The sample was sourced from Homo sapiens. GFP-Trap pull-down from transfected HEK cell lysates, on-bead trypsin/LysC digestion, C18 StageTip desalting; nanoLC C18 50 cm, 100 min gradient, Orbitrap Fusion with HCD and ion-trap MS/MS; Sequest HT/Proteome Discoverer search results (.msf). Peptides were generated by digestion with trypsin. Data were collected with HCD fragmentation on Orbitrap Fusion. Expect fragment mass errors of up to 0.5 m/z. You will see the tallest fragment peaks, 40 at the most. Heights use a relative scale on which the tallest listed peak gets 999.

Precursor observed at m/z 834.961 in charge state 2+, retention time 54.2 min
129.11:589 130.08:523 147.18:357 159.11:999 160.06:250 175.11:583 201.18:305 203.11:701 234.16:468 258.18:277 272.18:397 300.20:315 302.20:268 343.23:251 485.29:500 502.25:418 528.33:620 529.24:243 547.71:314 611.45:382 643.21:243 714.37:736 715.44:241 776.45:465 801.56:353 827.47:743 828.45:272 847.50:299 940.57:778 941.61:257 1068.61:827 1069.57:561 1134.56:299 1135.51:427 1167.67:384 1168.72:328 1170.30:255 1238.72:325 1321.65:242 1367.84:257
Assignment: AMVEAVQLIADGKAPR
Match confidence: 99%
Theoretical neutral mass: 1667.9029 Da | Share of listed intensity explained: 55% | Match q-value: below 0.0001 | Taxon: Homo sapiens | Stretches of unproven order: A1-M2, G12-K13, P15-R16
Fragment annotation:
y10: 1068.61
y9: 940.57
y8: 827.47
y7: 714.37
b2: 203.11
y5: 528.33
y1 or a2: 175.11
y10+i: 1069.57
b5: 502.25
y2: 272.18
y11: 1167.67
y11+i: 1168.72
y12: 1238.72
y8+i: 828.45
b3: 302.20
y9+i: 941.61
y13: 1367.84
y3: 343.23
y5+i: 529.24
y6: 643.21
y7+i: 715.44